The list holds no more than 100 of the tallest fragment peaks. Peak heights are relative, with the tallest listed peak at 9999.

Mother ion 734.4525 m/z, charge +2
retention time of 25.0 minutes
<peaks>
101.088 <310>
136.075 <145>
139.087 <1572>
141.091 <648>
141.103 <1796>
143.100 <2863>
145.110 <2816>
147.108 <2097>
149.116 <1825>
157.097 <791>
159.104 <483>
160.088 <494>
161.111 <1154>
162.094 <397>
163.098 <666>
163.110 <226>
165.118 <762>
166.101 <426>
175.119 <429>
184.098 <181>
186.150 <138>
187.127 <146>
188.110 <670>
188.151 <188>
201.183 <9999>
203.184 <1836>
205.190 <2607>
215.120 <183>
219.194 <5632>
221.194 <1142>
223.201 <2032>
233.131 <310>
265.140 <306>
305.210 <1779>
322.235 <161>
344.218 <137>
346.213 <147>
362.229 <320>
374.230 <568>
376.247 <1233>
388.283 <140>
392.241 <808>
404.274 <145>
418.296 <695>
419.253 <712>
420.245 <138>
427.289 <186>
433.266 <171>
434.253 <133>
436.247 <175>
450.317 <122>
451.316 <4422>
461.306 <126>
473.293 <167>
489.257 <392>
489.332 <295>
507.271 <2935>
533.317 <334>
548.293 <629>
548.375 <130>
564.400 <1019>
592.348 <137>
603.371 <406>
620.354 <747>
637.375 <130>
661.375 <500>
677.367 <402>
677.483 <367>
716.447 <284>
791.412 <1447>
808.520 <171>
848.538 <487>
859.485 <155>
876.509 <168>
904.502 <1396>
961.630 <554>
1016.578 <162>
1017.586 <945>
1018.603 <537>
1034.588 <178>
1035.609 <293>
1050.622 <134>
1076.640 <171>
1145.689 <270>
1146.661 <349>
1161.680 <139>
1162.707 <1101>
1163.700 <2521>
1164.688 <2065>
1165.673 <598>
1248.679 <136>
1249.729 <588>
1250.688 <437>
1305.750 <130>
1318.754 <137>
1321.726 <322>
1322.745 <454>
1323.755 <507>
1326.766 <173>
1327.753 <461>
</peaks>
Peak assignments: [(451.316, "y1"), (564.400, "y2"), (677.483, "y3"), (848.538, "y5"), (961.630, "y6"), (392.241, "b1"), (507.271, "b2"), (620.354, "b3"), (677.367, "b4"), (791.412, "b5"), (904.502, "b6"), (1017.586, "b7"), (489.257, "b2-H2O"), (876.509, "a6"), (305.210, "intact tag")]
Possible identities:
* [iTRAQ8plex]-SDLGNLLK[iTRAQ8plex] - 99%
Mods: an iTRAQ 8-plex tag on the N-terminus and an iTRAQ 8-plex tag on K8
Chemical formula: C51[13C]14H114N16[15N]2O19

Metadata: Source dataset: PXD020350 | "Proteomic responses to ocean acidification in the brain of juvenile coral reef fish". The sample was obtained from Acanthochromis polyacanthus. The sample: material: whole brain; time: juvenile, 5 weeks old; extract: protein, tryptic peptides, SCX fractionated; mixed channels: control and elevated CO2 (short-term, long-term, inter-generational) for sensitive and tolerant parental phenotypes. Proteolysis was carried out with trypsin. The spectra were recorded on Q Exactive HF.